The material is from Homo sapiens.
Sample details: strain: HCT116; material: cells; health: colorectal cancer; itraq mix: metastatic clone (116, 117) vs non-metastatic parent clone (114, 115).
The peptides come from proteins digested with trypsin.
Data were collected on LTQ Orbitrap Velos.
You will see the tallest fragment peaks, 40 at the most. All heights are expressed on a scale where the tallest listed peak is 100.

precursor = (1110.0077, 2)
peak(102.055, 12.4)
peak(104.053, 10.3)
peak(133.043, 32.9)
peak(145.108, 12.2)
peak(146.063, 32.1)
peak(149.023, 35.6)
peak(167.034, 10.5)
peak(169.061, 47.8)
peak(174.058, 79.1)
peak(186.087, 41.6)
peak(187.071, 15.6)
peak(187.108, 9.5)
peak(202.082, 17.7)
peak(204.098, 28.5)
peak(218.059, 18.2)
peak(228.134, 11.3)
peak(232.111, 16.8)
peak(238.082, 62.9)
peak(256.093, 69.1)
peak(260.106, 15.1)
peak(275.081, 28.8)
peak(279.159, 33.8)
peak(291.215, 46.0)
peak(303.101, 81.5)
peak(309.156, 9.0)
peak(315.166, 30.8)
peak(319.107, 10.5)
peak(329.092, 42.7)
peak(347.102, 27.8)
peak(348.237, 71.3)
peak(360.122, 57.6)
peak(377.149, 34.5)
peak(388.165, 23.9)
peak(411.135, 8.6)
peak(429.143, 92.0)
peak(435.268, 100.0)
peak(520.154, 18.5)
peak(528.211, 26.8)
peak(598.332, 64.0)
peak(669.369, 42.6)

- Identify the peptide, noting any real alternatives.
  (ac)-MEGC(cam)VSNLMVC(cam)NLAYSGK(itraq4) - 99%

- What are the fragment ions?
  * 102.06 = imm. E
* 104.05 = imm. M
* 133.04 = imm. C(cam)
* 145.11 = intact tag
* 146.06 = a1
* 169.06 = internal EG-18
* 174.06 = b1
* 187.07 = internal EG
* 187.11 = internal VS
* 202.08 = internal SN
* 218.06 = internal GC(cam)
* 228.13 = internal NL
* 232.11 = internal C(cam)V-28
* 260.11 = internal C(cam)V
* 275.08 = internal C(cam)N
* 291.22 = y1
* 303.10 = b2
* 315.17 = internal SNL
* 329.09 = internal EGC(cam)-18
* 347.10 = internal EGC(cam)
* 348.24 = y2
* 360.12 = b3
* 388.17 = internal C(cam)NL
* 435.27 = y3
* 520.15 = b4
* 598.33 = y4
* 669.37 = y5